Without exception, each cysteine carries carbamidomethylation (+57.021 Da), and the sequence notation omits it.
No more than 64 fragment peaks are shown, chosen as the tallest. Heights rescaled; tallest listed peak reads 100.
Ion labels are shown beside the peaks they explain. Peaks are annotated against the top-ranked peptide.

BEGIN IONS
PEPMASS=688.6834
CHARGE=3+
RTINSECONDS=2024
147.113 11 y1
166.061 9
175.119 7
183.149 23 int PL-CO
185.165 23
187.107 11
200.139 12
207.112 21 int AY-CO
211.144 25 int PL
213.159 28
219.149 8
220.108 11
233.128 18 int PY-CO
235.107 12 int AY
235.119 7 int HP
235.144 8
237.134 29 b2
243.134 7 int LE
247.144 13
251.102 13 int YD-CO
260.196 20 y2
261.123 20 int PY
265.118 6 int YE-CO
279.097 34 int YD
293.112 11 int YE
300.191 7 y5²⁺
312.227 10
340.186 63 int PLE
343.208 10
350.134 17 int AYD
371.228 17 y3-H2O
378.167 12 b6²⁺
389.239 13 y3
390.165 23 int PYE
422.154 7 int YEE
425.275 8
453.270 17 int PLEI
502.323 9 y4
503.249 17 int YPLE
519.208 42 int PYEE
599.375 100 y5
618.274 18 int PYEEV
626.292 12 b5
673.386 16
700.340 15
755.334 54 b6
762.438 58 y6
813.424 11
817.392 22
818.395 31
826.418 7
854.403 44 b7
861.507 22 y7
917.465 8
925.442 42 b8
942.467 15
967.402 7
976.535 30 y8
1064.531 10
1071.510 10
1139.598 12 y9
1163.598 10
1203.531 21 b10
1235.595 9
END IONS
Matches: {"VHPYEEVAYDVYPLEIK": "almost certain"}
Mods: none | Calculated monoisotopic mass: 2063.0252 Da | Precursor mass error: +1.6 ppm | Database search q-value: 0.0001 | Source protein: GTP cyclohydrolase 1 type 2 homolog (Cthe_0892, A3DDU7) | Species: Acetivibrio thermocellus | Neutral mass: 2063.028 Da | Order taken from the database: V1-H2, P3-E5

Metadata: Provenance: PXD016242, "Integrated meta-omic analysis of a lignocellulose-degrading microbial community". Sample conditions: organism: SEM1b microbial consortium (Ruminiclostridium thermocellum, Coprothermobacter proteolyticus, Methanothermobacter thermautotrophicus and others); material: cells from culture; medium: spruce cellulose medium; time: 13 h. The sample was digested using trypsin. MS instrument: Q Exactive | fragmentation: HCD.